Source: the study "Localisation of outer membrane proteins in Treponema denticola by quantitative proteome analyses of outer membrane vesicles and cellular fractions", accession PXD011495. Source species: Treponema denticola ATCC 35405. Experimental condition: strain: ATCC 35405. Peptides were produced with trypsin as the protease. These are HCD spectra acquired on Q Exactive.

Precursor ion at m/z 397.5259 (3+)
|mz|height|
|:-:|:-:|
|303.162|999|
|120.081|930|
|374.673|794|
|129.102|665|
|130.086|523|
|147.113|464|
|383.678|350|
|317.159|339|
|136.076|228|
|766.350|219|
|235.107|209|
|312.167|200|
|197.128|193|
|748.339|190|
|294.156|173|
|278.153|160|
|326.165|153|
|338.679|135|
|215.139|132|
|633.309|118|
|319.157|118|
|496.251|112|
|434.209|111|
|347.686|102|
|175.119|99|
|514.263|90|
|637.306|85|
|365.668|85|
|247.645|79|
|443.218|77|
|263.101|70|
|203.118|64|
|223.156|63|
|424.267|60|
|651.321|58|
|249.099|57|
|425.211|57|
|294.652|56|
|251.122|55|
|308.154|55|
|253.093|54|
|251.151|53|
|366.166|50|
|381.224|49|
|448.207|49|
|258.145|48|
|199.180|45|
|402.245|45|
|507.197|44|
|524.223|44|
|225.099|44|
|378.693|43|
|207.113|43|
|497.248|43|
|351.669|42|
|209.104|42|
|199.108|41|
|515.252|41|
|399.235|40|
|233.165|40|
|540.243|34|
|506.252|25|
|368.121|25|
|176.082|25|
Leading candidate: ELRDHDFMK (confidence 99%)
Mods: none
Calculated monoisotopic mass: 1189.5550 Da
Mass error: +0.7 ppm
Backbone bonds with an ion: 6 of 8
From protein: Large ribosomal subunit protein uL14 (rplN, Q73PM2)
Position in protein: 105-113
Neutral mass: 1189.556 Da
Order not shown by the fragments: E1-R3
Fragment assignments: 147.113 = y1, 278.153 = y2, 399.235 = b3, 514.263 = b4, 651.321 = b5, 326.165 = b5 2+, 766.350 = b6, 383.678 = b6 2+, 129.102 = y1-H2O, 130.086 = y1-NH3, 381.224 = b3-H2O, 496.251 = b4-H2O, 633.309 = b5-H2O, 317.159 = b5-H2O 2+, 748.339 = b6-H2O, 374.673 = b6-H2O 2+, 448.207 = b7-H2O 2+, 215.139 = a2, 225.099 = DH-CO internal, 235.107 = DF-CO internal, 253.093 = DH internal, 263.101 = DF internal, 368.121 = DHD internal, 524.223 = RDHD internal, 120.081 = immonium F